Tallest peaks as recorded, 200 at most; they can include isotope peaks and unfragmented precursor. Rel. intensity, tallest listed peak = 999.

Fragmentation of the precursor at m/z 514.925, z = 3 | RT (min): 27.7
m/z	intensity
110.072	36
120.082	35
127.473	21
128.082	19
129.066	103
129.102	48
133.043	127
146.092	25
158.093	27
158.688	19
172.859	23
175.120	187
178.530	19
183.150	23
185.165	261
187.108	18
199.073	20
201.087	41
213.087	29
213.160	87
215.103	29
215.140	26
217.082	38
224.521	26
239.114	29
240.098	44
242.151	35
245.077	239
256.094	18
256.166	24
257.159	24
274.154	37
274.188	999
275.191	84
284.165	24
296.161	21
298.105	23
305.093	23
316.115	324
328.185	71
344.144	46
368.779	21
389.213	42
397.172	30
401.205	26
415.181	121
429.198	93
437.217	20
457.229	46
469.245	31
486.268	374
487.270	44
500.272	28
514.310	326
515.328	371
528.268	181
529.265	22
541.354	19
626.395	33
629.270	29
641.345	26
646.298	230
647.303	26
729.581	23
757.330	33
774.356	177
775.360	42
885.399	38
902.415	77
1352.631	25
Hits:
#1 IVDEALQQC[Carbamidomethyl]PDVR	0.99
Elemental formula: C64H107N19O23S
Cleavages seen: 11 of 12
Observed mass: 1541.753 Da
Order not fixed by the main ion series: I1-V2
Peak annotations: 133.043: imm C(cam), 158.093: y1-NH3, 175.120: y1, 185.165: a2, 187.108: internal-VD-CO, 201.087: internal-EA, 213.087: internal-PD, 213.160: b2, 215.103: internal-VD, 217.082: internal-DE-CO, 242.151: internal-LQ, 245.077: internal-DE, 257.159: y2-NH3, 274.188: y2, 275.191: y2 isotope, 298.105: internal-DEA-H2O, 316.115: internal-DEA, 328.185: b3, 344.144: internal-VDE, 389.213: y3, 415.181: internal-VDEA, 429.198: internal-DEAL, 457.229: b4, 469.245: y4-NH3, 486.268: y4, 487.270: y4 isotope, 500.272: a5, 528.268: b5, 629.270: y5-NH3, 641.345: b6, 646.298: y5, 647.303: y5 isotope, 757.330: y6-NH3, 774.356: y6, 775.360: y6 isotope, 902.415: y7

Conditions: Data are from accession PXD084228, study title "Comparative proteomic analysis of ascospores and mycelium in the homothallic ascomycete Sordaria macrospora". Sample origin: Sordaria macrospora. Experimental condition: genotype: wild type; medium: SWG medium. The digest was prepared with trypsin. Which instrument and fragmentation? Q Exactive HF and HCD.